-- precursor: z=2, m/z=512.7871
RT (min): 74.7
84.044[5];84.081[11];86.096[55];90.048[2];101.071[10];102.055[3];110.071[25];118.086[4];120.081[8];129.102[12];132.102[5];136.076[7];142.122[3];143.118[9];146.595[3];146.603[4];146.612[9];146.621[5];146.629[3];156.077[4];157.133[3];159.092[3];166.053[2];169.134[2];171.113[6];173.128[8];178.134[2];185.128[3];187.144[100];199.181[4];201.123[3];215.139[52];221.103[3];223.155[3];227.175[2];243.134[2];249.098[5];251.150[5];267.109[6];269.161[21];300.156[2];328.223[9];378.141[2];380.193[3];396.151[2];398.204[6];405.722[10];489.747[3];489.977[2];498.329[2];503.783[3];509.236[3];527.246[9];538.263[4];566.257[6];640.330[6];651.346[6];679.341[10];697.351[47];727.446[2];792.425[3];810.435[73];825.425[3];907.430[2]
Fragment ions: y(1) at 132.102; y(2) at 269.161; y(3) at 398.204; y(4) at 527.246; y(5) at 640.330; y(6) at 697.351; y(7) at 810.435; y(7) 2+ at 405.722; b(2) at 215.139; b(3) at 328.223; b(5) at 498.329; y(2)-H2O at 251.150; y(3)-H2O at 380.193; y(4)-H2O at 509.236; y(6)-H2O at 679.341; y(7)-H2O at 792.425; a(2) at 187.144; prec-H2O 2+ at 503.783; LG-CO internal at 143.118; LG internal at 171.113; LL-CO internal at 199.181; LL internal at 227.175; LE internal at 243.134; EH-H2O internal at 249.098; EH internal at 267.109; GLE internal at 300.156; EEH-H2O internal at 378.141; EEH internal at 396.151; immonium E-H2O at 84.044; immonium L/I at 86.096; immonium E at 102.055; immonium H at 110.071
Candidate peptides:
  TLLGLEEHL 0.99
Modified residues: none | Molecular formula: C46H77N11O15 | Precursor error: -0.4 ppm | Residues whose order the peaks leave open: T1-L2

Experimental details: The sample material stems from Homo sapiens. Sample conditions: run type: fraction series; strain: SK-N-MC expressing HLA-A*02:01; material: cells; health: Ewing sarcoma; treatment: interferon gamma; dose: 100 IU/mL; time: 24 h; extract: HLA class I peptides (bb7.2 immunoprecipitation); fraction: 7. The experiment did not involve protease digestion of the sample. Spectra were recorded on Orbitrap Fusion using HCD fragmentation.